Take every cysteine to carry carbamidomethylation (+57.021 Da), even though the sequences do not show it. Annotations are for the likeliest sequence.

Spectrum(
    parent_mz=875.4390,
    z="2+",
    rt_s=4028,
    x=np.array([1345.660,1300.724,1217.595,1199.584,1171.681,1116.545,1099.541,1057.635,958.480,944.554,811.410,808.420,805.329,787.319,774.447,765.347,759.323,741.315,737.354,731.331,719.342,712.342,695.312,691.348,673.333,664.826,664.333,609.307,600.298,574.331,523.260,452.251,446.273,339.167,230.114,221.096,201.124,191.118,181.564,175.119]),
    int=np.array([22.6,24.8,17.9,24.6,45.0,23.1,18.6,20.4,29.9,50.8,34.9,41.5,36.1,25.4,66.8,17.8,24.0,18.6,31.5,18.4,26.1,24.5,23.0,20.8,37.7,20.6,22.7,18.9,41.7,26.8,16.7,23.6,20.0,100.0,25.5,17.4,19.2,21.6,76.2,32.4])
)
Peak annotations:
- b(11)-H2O²⁺, 600.298
- b(12)²⁺, 673.333
- b(7), 811.410
- b(8), 958.480
- b(11)-H2O, 1199.584
- b(6), 712.342
- b(10), 1116.545
- b(6)-NH3, 695.312
- b(12)-H2O²⁺, 664.333
- b(12), 1345.660
- a(2), 191.118
- b(12)-NH3²⁺, 664.826
- b(11)²⁺, 609.307
- b(11), 1217.595
- y(2), 221.096
- b(9)²⁺, 523.260
Peptide call: FAGEK[+42.0106]HVFSATQLAAM, probability 99%
PTMs: acetylation on K5 | Backbone bonds with an ion: 8 of 15 | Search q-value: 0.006 | From protein: Heat shock protein homolog SSE1 (SSE1, P32589) | Precursor neutral mass: 1748.863 Da | Order taken from the database: F1-H6, L13-A14, A15-M16

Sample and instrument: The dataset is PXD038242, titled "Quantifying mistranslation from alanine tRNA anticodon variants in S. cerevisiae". The sample was obtained from Saccharomyces cerevisiae. Recorded for this sample: material: cells; medium: medium lacking leucine and uracil. Protease: trypsin. Fragment spectra were generated by HCD and measured on Orbitrap Eclipse.